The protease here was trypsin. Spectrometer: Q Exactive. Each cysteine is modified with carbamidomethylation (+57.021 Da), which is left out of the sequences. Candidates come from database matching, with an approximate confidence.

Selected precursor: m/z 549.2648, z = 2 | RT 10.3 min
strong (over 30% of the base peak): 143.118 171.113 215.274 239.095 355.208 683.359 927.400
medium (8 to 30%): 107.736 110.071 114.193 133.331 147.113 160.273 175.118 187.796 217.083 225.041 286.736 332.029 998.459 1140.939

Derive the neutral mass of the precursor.
1096.515 Da, which is the difference m/z − 1.00728 multiplied by 2.

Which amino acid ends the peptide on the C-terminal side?
K, that is, lysine.

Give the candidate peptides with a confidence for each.
VADEAEQHAK - 0.99

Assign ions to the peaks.
immonium H 110.07; a2 143.12; y1 147.11; b2 171.11; y3 355.21; y6 683.36; y8 927.40; y9 998.46

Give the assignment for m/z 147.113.
mz=147.113; ion=y1; description=the last residue (K), charge 1+

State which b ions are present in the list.
b2.